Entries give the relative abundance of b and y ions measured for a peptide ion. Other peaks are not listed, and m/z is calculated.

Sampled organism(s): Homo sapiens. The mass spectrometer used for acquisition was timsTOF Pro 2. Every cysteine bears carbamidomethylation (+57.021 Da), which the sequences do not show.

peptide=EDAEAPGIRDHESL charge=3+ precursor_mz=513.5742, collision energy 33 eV
peak(219.134, 84) = y2 | peak(243.121, 38) = y4++ | peak(245.077, 100) = b2 | peak(316.114, 30) = b3 | peak(348.177, 69) = y3
peak(485.235, 40) = y4 | peak(512.265, 51) = y9++ | peak(527.744, 20) = b10++ | peak(547.783, 54) = y10++ | peak(612.304, 41) = y11++
peak(647.823, 53) = y12++ | peak(705.336, 47) = y13++ | peak(756.363, 36) = y6 | peak(869.448, 33) = y7 | peak(926.469, 14) = y8
peak(939.453, 35) = b9 | peak(1023.522, 72) = y9 | peak(1094.559, 29) = y10

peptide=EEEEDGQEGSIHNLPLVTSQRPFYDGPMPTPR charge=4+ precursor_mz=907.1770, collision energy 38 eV
peak(259.092, 97) = b2 | peak(272.172, 100) = y2 | peak(388.135, 69) = b3 | peak(470.272, 43) = y4 | peak(517.178, 59) = b4
peak(632.205, 39) = b5 | peak(689.226, 50) = b6 | peak(698.365, 34) = y6 | peak(755.387, 26) = y7 | peak(817.285, 19) = b7
peak(824.899, 84) = y14++ | peak(875.422, 72) = y15++ | peak(889.397, 73) = b16++ | peak(981.499, 36) = y17++ | peak(1003.349, 80) = b9
peak(1030.025, 94) = y18++ | peak(1090.381, 27) = b10 | peak(1143.589, 96) = y20++ | peak(1212.118, 53) = y21++

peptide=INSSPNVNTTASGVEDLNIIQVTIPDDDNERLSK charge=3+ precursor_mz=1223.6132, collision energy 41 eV
peak(315.166, 40) = b3 | peak(701.844, 97) = y12++ | peak(712.362, 49) = b7 | peak(815.408, 100) = y14++ | peak(826.405, 46) = b8
peak(861.442, 77) = y7 | peak(1099.538, 81) = b11 | peak(1186.570, 90) = b12 | peak(1188.549, 73) = y10 | peak(1243.591, 73) = b13

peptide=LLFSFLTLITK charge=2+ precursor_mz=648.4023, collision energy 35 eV
peak(248.160, 100) = y2 | peak(461.276, 100) = b4 | peak(575.376, 29) = y5 | peak(688.460, 77) = y6 | peak(835.529, 27) = y7
peak(922.561, 64) = y8 | peak(1182.713, 18) = y10

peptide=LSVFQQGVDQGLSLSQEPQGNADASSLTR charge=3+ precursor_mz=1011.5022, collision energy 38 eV
peak(447.260, 79) = b4 | peak(476.283, 58) = y4 | peak(563.315, 39) = y5 | peak(575.319, 53) = b5 | peak(608.799, 82) = y12++
peak(673.321, 47) = y13++ | peak(703.377, 47) = b6 | peak(749.379, 51) = y7 | peak(760.399, 45) = b7 | peak(780.866, 46) = y15++
peak(820.416, 77) = y8 | peak(837.408, 54) = y16++ | peak(859.467, 12) = b8 | peak(880.924, 66) = y17++ | peak(934.459, 80) = y9
peak(974.494, 52) = b9 | peak(991.480, 16) = y10 | peak(1087.520, 42) = y21++ | peak(1165.565, 57) = y23++ | peak(1216.592, 100) = y12
peak(1272.658, 42) = b12 | peak(1345.634, 32) = y13 | peak(1559.806, 45) = b15

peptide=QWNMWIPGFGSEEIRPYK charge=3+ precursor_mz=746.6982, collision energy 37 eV
peak(429.188, 41) = b3 | peak(560.229, 29) = b4 | peak(563.330, 41) = y4 | peak(676.414, 38) = y5 | peak(690.351, 100) = y12++
peak(746.308, 28) = b5 | peak(746.893, 39) = y13++ | peak(905.453, 23) = y15++ | peak(934.499, 30) = y7 | peak(1021.531, 17) = y8
peak(1078.553, 16) = y9 | peak(1282.643, 40) = y11 | peak(1379.695, 28) = y12

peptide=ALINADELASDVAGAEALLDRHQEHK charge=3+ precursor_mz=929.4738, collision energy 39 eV
peak(298.213, 76) = b3 | peak(483.293, 64) = b5 | peak(531.776, 67) = y8++ | peak(541.273, 36) = y4 | peak(598.320, 31) = b6
peak(727.362, 59) = b7 | peak(752.387, 98) = y13++ | peak(840.446, 54) = b8 | peak(894.953, 41) = y16++ | peak(911.483, 46) = b9
peak(938.469, 7) = y17++ | peak(973.988, 49) = y18++ | peak(1030.530, 50) = y19++ | peak(1095.051, 46) = y20++ | peak(1152.564, 70) = y21++
peak(1175.628, 37) = y9 | peak(1188.083, 54) = y22++ | peak(1245.104, 100) = y23++ | peak(1301.646, 44) = y24++ | peak(1340.669, 20) = b14
peak(1673.872, 32) = y15

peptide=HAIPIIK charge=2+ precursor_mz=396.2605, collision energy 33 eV
peak(209.103, 51) = b2 | peak(260.197, 39) = y2 | peak(322.187, 100) = b3 | peak(419.240, 24) = b4 | peak(470.334, 23) = y4
peak(532.324, 22) = b5 | peak(583.418, 15) = y5

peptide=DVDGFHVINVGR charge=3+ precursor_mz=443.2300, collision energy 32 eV
peak(331.209, 92) = y3 | peak(445.252, 93) = y4 | peak(558.336, 60) = y5 | peak(657.404, 69) = y6 | peak(671.278, 35) = b6
peak(794.463, 66) = y7 | peak(941.532, 100) = y8

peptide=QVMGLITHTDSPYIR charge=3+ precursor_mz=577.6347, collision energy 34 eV
peak(416.196, 36) = b4 | peak(494.746, 71) = y8++ | peak(545.270, 51) = y9++ | peak(548.319, 25) = y4 | peak(601.812, 35) = y10++
peak(635.351, 67) = y5 | peak(642.364, 57) = b6 | peak(658.354, 43) = y11++ | peak(686.865, 52) = y12++ | peak(750.378, 27) = y6
peak(752.385, 47) = y13++ | peak(851.426, 100) = y7 | peak(988.485, 26) = y8 | peak(1089.532, 41) = y9 | peak(1202.616, 6) = y10
peak(1372.722, 17) = y12

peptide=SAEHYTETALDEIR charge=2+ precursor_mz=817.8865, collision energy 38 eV
peak(288.203, 73) = y2 | peak(417.246, 17) = y3 | peak(425.178, 9) = b4 | peak(532.273, 60) = y4 | peak(588.241, 40) = b5
peak(645.357, 35) = y5 | peak(689.289, 51) = b6 | peak(716.394, 100) = y6 | peak(817.441, 50) = y7 | peak(818.332, 25) = b7
peak(919.379, 28) = b8 | peak(946.484, 28) = y8 | peak(990.416, 27) = b9 | peak(1047.532, 30) = y9 | peak(1210.595, 35) = y10

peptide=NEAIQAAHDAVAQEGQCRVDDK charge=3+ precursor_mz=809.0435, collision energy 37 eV
peak(244.093, 79) = b2 | peak(315.130, 18) = b3 | peak(428.214, 43) = b4 | peak(511.239, 64) = b10++ | peak(556.273, 51) = b5
peak(596.291, 75) = b12++ | peak(617.778, 100) = y10++ | peak(627.310, 42) = b6 | peak(738.349, 51) = y13++ | peak(792.367, 33) = y6
peak(835.406, 45) = b8 | peak(864.392, 34) = y15++ | peak(899.910, 13) = y16++ | peak(935.429, 48) = y17++ | peak(977.447, 6) = y8
peak(999.458, 33) = y18++ | peak(1082.495, 56) = b20++ | peak(1091.519, 42) = y20++ | peak(1106.490, 53) = y9 | peak(1120.538, 24) = b11

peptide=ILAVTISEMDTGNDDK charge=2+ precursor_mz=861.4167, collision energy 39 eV
peak(227.175, 100) = b2 | peak(298.213, 89) = b3 | peak(377.167, 83) = y3 | peak(498.329, 51) = b5 | peak(548.231, 77) = y5
peak(611.413, 35) = b6 | peak(649.279, 58) = y6 | peak(764.306, 18) = y7 | peak(827.487, 28) = b8 | peak(958.528, 63) = b9
peak(1024.389, 17) = y9 | peak(1073.555, 30) = b10 | peak(1111.421, 48) = y10 | peak(1224.505, 65) = y11 | peak(1325.553, 45) = y12
peak(1424.621, 35) = y13